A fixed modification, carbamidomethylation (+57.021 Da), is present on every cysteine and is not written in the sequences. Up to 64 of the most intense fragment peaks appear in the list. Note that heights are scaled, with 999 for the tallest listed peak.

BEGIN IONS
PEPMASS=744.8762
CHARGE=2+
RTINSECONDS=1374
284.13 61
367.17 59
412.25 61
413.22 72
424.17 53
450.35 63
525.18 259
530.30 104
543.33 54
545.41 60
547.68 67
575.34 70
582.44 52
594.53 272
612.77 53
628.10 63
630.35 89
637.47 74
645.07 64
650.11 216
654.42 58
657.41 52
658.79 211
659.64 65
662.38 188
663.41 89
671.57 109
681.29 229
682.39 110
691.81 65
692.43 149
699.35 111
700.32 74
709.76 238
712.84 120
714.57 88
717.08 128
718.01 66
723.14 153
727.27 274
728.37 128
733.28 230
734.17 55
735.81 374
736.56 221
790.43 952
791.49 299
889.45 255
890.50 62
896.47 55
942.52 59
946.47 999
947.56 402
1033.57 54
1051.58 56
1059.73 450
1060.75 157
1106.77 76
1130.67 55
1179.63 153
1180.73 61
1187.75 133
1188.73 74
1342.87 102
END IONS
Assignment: ATEGALGVGASHQYK
P(correct): 99%
Molecular formula: C64H101N19O22 | Calculated mass: 1487.7369 Da | Share of listed intensity explained: 68% | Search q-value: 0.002 | Protein: Probable branched-chain-amino-acid aminotransferase (ilvE, P63512) | Position in protein: 142-156 | Organism: Staphylococcus aureus | Precursor neutral mass: 1487.738 Da | Cleavage: one end was not made by the enzyme | Residues the ladder does not order: A1-T2, Y14-K15
Interpreted peaks: 284.13 -> b(3)-H2O, 412.25 -> b(5)-H2O, 413.22 -> b(5)-NH3, 525.18 -> b(6)-H2O, 530.30 -> y(10)(2+), 543.33 -> b(6), 575.34 -> y(4), 582.44 -> b(7)-H2O, 594.53 -> y(12)(2+), 650.11 -> y(13)-H2O(2+), 658.79 -> y(13)(2+), 662.38 -> y(5), 663.41 -> y(5) iso1, 699.35 -> b(8), 733.28 -> y(6), 734.17 -> y(6) iso1, 735.81 -> precursor-H2O(2+), 790.43 -> y(7), 791.49 -> y(7) iso1, 889.45 -> y(8), 890.50 -> y(8) iso1, 896.47 -> b(11)-H2O, 946.47 -> y(9), 947.56 -> y(9) iso1, 1033.57 -> b(12)-H2O, 1051.58 -> b(12), 1059.73 -> y(10), 1060.75 -> y(10) iso1, 1130.67 -> y(11), 1179.63 -> b(13), 1180.73 -> b(13) iso1, 1187.75 -> y(12), 1188.73 -> y(12) iso1

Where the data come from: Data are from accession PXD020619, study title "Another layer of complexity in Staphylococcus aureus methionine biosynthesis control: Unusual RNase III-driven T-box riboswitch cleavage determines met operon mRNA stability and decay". The sample was sourced from Staphylococcus aureus subsp. aureus str. Newman. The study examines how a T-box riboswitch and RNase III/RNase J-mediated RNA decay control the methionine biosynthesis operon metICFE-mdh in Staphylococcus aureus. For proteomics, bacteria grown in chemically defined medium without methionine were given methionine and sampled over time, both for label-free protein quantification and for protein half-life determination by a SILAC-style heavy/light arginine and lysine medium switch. Recorded for this sample: strain: Newman; material: cells; medium: chemically defined medium without methionine; treatment: methionine addition after methionine deprivation; dose: 10 mM methionine; time: 240 min after methionine addition; method: Orbitrap Elite, label-free. Proteins were cut into peptides with trypsin. Acquired with CID fragmentation. Fragments were measured at unit resolution, so match them within 0.5 m/z.